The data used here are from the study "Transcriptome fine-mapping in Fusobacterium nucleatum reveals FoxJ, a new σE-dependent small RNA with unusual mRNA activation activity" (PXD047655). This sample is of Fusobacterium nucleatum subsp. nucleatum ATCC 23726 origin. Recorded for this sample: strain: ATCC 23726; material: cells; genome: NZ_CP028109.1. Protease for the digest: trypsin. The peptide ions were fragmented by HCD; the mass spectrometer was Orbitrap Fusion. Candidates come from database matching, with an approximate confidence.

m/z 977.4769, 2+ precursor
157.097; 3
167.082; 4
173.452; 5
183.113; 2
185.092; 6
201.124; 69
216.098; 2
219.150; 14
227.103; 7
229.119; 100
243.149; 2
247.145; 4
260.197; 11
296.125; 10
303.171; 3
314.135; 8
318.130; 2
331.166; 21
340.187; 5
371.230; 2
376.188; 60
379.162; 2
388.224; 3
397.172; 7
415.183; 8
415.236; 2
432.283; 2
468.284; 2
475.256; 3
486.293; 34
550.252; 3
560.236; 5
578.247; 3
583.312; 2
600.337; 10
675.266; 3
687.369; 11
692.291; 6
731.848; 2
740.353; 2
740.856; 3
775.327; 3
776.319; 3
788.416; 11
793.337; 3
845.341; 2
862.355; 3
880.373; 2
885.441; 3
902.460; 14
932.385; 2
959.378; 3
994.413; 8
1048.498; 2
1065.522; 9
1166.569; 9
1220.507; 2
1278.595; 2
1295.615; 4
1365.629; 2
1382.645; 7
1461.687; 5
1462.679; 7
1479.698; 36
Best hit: DIFVPSETYNTSNPELK
Certainty: 99%
Elemental formula: C87H132N20O31
Monoisotopic mass: 1952.9367 Da
Precursor error: +1.3 ppm
Explained intensity: 85%
Backbone bonds with an ion: 13 of 16
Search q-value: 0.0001
Protein: Lipoprotein (HMPREF0397_1166, D5RD81)
Location: 254-270
Taxon: Fusobacterium nucleatum
Peak identities:
m/z 260.197: y2
m/z 486.293: y4
m/z 600.337: y5
m/z 687.369: y6
m/z 788.416: y7
m/z 902.460: y8
m/z 1065.522: y9
m/z 1166.569: y10
m/z 1295.615: y11
m/z 1382.645: y12
m/z 1479.698: y13
m/z 740.353: y13^2+
m/z 229.119: b2
m/z 376.188: b3
m/z 475.256: b4
m/z 371.230: y3-H2O
m/z 468.284: y4-H2O
m/z 583.312: y5-NH3
m/z 885.441: y8-NH3
m/z 1048.498: y9-NH3
m/z 1278.595: y11-NH3
m/z 1365.629: y12-NH3
m/z 1461.687: y13-H2O
m/z 1462.679: y13-NH3
m/z 201.124: a2
m/z 157.097: PS-CO internal
m/z 167.082: PS-H2O internal
m/z 185.092: PS internal
m/z 216.098: NT internal
m/z 219.150: FV-CO internal
m/z 227.103: PE internal
m/z 247.145: FV internal
m/z 296.125: PSE-H2O internal
m/z 314.135: PSE internal
m/z 318.130: SET internal
m/z 340.187: PEL internal
m/z 379.162: TYN internal
m/z 415.183: PSET internal
m/z 578.247: PSETY internal
m/z 692.291: PSETYN internal
m/z 740.856: y13^2+ isotope